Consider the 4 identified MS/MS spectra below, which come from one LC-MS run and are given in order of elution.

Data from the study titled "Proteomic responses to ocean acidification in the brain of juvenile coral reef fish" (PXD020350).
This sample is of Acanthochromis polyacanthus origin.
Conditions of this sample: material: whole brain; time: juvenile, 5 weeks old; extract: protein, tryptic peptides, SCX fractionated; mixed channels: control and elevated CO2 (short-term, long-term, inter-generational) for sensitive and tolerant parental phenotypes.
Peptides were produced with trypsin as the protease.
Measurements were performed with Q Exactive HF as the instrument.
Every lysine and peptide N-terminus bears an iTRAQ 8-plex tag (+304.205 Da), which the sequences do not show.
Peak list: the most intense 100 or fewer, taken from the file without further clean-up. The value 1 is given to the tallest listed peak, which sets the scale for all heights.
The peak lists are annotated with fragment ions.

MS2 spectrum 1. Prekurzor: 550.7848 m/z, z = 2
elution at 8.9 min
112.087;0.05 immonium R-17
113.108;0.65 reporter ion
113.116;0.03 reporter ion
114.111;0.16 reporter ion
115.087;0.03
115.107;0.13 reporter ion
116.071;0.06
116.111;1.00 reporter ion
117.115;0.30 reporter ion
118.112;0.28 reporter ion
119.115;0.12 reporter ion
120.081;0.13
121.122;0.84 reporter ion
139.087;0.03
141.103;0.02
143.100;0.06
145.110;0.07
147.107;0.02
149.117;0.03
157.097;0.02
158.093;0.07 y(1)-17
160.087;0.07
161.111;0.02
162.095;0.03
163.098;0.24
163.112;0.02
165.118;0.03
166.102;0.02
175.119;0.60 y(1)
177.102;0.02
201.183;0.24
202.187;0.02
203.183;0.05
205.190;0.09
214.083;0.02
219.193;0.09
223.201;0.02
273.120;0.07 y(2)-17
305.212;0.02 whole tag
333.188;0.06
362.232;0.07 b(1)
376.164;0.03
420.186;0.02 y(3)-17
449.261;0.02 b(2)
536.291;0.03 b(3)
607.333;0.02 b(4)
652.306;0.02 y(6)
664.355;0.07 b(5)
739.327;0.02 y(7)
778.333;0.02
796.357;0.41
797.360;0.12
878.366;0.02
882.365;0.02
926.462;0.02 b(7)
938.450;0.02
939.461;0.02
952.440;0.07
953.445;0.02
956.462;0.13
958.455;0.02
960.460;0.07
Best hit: GSSAGFDR
Chance of being right: 99%
Competing matches: none close
Precursor error: -1.3 ppm
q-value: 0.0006

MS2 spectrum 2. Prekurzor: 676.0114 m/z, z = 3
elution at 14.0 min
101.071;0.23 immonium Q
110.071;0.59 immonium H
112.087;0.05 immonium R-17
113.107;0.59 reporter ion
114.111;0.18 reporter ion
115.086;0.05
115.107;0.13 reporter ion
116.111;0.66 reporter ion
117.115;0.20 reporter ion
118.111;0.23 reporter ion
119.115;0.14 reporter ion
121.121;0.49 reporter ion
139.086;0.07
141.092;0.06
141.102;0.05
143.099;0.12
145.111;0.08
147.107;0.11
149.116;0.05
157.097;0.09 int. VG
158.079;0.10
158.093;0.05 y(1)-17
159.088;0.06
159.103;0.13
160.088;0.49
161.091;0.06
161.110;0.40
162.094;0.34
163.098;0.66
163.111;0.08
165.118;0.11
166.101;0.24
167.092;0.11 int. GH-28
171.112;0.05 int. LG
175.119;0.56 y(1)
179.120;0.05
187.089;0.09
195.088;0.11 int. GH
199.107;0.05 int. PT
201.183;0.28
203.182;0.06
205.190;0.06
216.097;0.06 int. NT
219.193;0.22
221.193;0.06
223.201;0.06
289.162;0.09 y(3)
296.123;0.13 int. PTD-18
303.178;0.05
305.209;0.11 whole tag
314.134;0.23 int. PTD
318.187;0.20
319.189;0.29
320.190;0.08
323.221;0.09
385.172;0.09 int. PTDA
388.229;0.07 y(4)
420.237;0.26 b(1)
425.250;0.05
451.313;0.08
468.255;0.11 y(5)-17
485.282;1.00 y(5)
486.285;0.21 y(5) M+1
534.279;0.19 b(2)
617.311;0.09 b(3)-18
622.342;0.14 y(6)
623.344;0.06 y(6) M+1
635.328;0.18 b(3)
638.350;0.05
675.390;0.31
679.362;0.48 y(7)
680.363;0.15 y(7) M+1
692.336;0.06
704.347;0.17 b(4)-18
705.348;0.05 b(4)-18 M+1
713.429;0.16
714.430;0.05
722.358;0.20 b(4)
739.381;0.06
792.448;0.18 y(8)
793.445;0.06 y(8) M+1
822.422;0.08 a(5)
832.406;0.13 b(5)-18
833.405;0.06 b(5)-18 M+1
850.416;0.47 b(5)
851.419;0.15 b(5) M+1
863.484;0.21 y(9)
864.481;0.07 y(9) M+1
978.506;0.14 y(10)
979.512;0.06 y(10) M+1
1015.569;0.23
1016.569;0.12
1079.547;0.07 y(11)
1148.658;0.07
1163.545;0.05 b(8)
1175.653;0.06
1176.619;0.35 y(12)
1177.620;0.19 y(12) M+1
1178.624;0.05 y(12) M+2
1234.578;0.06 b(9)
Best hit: DNTSQPTDALGHPVGGR
Chance of being right: 99%
Competing matches: none close
Precursor error: -2.9 ppm
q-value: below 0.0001

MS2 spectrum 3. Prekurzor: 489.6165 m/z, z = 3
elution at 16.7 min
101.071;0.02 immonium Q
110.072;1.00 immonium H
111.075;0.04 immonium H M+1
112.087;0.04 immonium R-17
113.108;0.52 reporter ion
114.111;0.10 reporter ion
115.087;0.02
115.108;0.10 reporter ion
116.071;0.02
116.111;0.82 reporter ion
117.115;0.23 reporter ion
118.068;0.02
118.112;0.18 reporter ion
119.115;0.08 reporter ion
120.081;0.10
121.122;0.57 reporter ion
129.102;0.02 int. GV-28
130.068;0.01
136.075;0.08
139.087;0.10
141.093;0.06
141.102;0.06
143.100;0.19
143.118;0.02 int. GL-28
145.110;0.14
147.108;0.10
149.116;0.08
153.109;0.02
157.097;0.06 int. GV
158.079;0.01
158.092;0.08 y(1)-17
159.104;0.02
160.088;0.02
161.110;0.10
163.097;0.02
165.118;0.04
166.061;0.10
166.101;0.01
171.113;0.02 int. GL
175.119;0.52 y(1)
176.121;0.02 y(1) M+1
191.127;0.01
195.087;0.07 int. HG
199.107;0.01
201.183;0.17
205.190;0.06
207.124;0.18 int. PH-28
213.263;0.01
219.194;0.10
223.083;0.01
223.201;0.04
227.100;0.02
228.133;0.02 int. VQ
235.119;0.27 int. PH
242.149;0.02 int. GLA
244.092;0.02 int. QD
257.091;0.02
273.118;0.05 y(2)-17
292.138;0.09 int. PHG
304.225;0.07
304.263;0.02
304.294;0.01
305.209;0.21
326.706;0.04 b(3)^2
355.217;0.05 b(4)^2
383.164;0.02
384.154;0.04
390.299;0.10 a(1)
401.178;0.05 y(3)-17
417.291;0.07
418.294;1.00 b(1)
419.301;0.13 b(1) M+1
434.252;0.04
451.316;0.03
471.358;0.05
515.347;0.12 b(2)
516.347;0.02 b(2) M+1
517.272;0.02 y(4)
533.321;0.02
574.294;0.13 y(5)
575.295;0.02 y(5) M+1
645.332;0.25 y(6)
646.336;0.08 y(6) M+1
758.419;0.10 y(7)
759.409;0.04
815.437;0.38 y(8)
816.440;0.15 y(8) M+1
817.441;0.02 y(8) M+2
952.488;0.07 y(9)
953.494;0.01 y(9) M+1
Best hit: IPHGLAGVQDR
Chance of being right: 99%
Competing matches: none close
Precursor error: -2.1 ppm
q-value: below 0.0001

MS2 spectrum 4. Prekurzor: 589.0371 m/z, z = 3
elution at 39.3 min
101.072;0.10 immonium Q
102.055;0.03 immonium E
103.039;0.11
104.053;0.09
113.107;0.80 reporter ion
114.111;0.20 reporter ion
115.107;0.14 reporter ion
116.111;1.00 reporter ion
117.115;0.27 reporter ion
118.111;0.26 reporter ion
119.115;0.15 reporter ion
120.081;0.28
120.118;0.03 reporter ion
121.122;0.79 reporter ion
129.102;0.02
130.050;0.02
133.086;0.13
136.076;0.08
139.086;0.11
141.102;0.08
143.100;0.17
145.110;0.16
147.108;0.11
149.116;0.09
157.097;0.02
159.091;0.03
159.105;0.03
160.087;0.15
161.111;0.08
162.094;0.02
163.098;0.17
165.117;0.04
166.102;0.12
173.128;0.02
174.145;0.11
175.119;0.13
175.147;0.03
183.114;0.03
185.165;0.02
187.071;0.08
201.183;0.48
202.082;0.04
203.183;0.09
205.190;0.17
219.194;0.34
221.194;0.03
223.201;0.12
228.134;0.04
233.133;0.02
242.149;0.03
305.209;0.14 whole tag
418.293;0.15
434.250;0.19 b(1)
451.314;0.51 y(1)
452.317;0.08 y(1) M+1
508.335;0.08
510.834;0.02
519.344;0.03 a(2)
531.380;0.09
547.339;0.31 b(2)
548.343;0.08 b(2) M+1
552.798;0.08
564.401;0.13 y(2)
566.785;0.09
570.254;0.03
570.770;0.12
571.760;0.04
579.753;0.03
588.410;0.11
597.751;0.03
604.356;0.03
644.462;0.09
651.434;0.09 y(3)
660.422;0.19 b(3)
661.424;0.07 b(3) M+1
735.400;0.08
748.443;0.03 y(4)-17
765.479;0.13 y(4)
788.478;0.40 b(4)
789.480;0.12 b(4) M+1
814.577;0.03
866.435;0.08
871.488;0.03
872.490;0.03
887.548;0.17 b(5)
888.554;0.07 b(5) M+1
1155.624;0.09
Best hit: ELLQVLNSLK
Chance of being right: 99%
Competing matches: none close
Precursor error: -4.3 ppm
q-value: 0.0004